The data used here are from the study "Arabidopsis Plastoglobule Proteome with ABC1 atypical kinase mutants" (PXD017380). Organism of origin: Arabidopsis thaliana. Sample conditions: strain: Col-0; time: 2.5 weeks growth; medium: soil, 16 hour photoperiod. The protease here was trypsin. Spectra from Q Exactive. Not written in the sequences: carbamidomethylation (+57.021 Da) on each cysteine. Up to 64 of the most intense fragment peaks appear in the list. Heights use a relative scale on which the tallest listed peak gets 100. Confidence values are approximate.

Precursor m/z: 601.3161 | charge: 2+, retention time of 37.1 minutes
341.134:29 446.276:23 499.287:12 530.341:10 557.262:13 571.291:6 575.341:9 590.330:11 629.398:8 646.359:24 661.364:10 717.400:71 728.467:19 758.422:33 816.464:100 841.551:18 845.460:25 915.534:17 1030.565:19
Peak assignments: 446.276 -> y3+; 646.359 -> y5+; 717.400 -> y6+; 816.464 -> y7+; 915.534 -> y8+; 1030.565 -> y9+
Matches:
* GNDVVAAEWLK, probability 99%
PTMs: none; Elemental formula: C54H84N14O17; Observed mass: 1200.618 Da; Peptide ends: one end was not made by the enzyme; Residues whose order the peaks leave open: G1-N2, A7-E8, W9-K11